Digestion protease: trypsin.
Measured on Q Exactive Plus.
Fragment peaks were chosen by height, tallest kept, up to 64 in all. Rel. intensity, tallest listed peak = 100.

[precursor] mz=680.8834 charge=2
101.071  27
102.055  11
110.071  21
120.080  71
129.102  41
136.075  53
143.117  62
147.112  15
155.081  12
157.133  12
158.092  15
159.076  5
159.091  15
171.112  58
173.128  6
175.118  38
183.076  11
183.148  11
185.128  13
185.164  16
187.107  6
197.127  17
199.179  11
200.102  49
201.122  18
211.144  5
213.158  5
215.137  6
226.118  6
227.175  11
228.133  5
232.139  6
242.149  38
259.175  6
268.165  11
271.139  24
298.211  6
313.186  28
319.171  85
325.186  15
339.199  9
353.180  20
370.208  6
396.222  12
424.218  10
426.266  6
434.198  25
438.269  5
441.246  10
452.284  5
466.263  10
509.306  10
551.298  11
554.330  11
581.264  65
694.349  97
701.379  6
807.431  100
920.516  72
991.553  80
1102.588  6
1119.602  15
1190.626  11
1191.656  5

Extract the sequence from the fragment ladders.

Precursor m/z 680.8834 at 2+ works out to 1359.752 Da neutral mass.

Stepping through the y ions from the C-terminus, beginning from water plus a proton (19.018):
y1 175.118: +156.100 = R
y2 232.139: +57.021 = G
y3 319.171: +87.032 = S
y4 434.198: +115.027 = D
y5 581.264: +147.066 = F
y6 694.349: +113.085 = L/I
y7 807.431: +113.082 = L/I
y8 920.516: +113.085 = L/I
y9 991.553: +71.037 = A
y10 1119.602: +128.049 = Q
Last y -> MH+ (whole peptide): 241.16 = a gap that may be L/I + Q (this step gives no order)

The b-ion series, read from the N-terminus, with a start of 1.007 (one proton):
b2 171.112: +170.105 = a gap that may be A + V, or G + L/I (this step gives no order)
b3 242.149: +71.037 = A
b4 370.208: +128.059 = Q
b5 441.246: +71.038 = A
b6 554.330: +113.084 = L/I

From these steps alone: {170.105}AQALLLFDSGR. L stands for leucine or isoleucine, which have the same mass.

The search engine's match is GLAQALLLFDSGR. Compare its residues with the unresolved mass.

- GL: calculated 170.106, observed 170.105
Peptide mass: 1359.751 Da (calculated).

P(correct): 99%
Fragment matches: 175.118 (y_1), 232.139 (y_2), 319.171 (y_3), 434.198 (y_4), 581.264 (y_5), 694.349 (y_6), 807.431 (y_7), 920.516 (y_8), 991.553 (y_9), 1119.602 (y_10), 171.112 (b_2), 242.149 (b_3), 370.208 (b_4), 441.246 (b_5), 554.330 (b_6), 158.092 (y_1-NH3), 1102.588 (y_10-NH3), 551.298 (y_10-H2O^2), 353.180 (b_4-NH3), 424.218 (b_5-NH3), 143.117 (a_2), 157.133 (int LA-CO), 185.128 (int LA), 199.179 (int LL-CO), 200.102 (int AQ), 227.175 (int LL), 271.139 (int AQA), 298.211 (int ALL), 313.186 (int LAQ), 426.266 (int QALL), 101.071 (imm Q), 120.080 (imm F)